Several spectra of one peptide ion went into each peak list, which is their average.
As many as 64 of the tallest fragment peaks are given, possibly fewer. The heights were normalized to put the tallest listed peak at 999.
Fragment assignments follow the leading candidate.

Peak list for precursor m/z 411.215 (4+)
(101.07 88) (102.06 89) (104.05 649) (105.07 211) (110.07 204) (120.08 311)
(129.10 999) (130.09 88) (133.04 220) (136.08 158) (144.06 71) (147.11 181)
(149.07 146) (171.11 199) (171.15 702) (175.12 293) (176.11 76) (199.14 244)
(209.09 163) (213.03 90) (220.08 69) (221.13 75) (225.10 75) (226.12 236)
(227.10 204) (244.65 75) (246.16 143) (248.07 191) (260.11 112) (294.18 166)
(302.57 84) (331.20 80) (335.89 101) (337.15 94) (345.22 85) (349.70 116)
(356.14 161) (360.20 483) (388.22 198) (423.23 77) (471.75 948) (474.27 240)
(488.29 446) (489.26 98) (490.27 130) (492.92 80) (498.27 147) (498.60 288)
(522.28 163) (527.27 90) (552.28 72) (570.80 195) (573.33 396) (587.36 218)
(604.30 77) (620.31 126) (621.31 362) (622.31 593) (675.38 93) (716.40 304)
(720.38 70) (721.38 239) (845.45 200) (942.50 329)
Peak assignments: 101.07: imm. Q; 102.06: imm. E; 104.05: imm. M; 175.12: y1; 244.65: y4++; 246.16: y2; 260.11: b2; 294.18: y5++; 349.70: y6-H2O++; 356.14: internal PEE; 360.20: y3; 423.23: y7++; 471.75: y8++; 488.29: y4; 522.28: y9++; 570.80: y10++; 587.36: y5; 716.40: y6; 845.45: y7; 942.50: y8
Rank 1: MQNKPTPEEVKNAR (0.99)
Elemental formula: C68H116N22O23S | Calculated monoisotopic mass: 1640.8304 Da | Backbone bonds with an ion: 11 of 13 | Order not shown by the fragments: M1-Q2, N3-K4

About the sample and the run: The sample was taken from Escherichia coli. MS/MS fragmentation: HCD.